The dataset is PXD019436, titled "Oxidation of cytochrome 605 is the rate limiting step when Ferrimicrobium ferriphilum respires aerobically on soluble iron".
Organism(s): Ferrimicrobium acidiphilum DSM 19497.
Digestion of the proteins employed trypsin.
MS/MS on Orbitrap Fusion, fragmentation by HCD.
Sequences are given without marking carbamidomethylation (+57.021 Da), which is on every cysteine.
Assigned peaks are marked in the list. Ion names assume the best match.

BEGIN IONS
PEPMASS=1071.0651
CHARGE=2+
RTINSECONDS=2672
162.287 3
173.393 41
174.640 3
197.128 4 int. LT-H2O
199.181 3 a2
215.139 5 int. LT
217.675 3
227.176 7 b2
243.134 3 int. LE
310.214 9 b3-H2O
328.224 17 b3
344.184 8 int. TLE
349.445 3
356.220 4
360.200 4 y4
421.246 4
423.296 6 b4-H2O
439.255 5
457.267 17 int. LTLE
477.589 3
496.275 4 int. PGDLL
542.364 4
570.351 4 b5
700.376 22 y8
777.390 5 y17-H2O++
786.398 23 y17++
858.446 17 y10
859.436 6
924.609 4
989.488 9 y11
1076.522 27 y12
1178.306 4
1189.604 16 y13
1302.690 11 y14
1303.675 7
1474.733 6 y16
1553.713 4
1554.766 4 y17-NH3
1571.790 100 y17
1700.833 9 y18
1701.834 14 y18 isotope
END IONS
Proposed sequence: ILTLEPGDLLSMGTPSGVGAGR, confident, 99%
Modified residues: none | Formula: C92H157N25O31S | Calculated monoisotopic mass: 2140.1198 Da | Bonds covered: 12 of 21 | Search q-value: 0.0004 | Protein match: Ureidoglycolate lyase (FEAC_00460, A0A0D8FY25) | Neutral mass: 2140.116 Da